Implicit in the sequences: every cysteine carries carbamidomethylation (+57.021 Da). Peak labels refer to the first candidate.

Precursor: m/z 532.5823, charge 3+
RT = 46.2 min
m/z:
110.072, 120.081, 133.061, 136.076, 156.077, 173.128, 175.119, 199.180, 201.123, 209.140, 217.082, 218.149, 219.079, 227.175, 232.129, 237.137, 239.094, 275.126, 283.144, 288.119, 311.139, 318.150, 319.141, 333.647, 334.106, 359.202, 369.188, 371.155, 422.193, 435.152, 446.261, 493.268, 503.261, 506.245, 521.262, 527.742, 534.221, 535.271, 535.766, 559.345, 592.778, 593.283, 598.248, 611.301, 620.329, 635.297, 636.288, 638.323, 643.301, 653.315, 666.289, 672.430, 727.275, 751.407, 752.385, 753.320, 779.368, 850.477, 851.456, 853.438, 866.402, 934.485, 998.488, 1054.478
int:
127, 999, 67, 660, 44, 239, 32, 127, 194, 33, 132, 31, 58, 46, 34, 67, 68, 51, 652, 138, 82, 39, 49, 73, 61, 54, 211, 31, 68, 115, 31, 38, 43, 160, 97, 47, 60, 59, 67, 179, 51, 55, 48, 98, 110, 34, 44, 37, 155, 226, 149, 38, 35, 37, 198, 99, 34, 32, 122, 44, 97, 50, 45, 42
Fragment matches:
ion	m/z
immonium H	110.072
immonium F	120.081
y1	133.061
immonium Y	136.076
internal-HV-CO	209.140
internal-TD	217.082
internal-AM(ox)	219.079
y2	232.129
internal-HV	237.137
internal-HH	275.126
a2	283.144
internal-TDA	288.119
b2	311.139
internal-AM(ox)V	318.150
internal-DAM(ox)	334.106
y3	369.188
internal-FHH	422.193
internal-TDAM(ox)	435.152
y4	506.245
internal-VFHH	521.262
y9^2	535.271
y10^2	592.778
y10^2 isotope	593.283
b5	598.248
y11-CH4SO^2	611.301
y5-NH3	636.288
y11^2	643.301
y5	653.315
b6-H2O	727.275
y6	752.385
y7	851.456
y8-CH4SO	934.485
y8	998.488
Assignment: FYTDAM(ox)VVFHHVN (99%)
Theoretical neutral mass: 1594.7238 Da
Mass error: +0.8 ppm
Protein match: Beta,beta-carotene 15,15'-dioxygenase (BCO1, Q9HAY6)
Residues: 299-311
Species: Homo sapiens
Stretches of unproven order: F1-Y2

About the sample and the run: Species sampled: Homo sapiens. The fragmentation method was HCD.